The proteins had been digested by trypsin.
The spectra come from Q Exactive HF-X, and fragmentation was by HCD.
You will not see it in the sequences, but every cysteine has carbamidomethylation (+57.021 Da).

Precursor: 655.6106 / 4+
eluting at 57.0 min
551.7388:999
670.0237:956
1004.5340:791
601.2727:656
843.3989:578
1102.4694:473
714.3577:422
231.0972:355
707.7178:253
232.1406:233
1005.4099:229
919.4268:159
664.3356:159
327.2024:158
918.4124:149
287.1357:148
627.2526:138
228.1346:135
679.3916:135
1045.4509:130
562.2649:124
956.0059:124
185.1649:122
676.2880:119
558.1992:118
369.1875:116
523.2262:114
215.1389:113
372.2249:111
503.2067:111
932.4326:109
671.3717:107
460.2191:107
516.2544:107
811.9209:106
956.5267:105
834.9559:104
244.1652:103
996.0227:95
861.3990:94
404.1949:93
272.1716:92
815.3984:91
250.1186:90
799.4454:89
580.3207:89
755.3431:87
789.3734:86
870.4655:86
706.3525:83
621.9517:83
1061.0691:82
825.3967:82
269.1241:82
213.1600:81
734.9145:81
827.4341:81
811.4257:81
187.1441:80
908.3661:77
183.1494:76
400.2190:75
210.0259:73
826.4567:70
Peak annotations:
232.14: y2+
834.96: y16++
870.47: y17++
956.01: y19++
1004.53: y20++
670.02: y20+++
1061.07: y21++
707.72: y21+++
287.14: b4+
400.22: b5+
996.02: y20-NH3++
269.12: b4-H2O+
372.22: a5+
228.13: int GGI
327.20: int GGIV
Best hit: TAGGIVLPGNAKEKPSQGEVIAVGNGR
Certainty: good, 90%
Other possibilities: none
Chemical formula: C112H191N35O37
Theoretical neutral mass: 2618.4140 Da
Precursor error: -0.3 ppm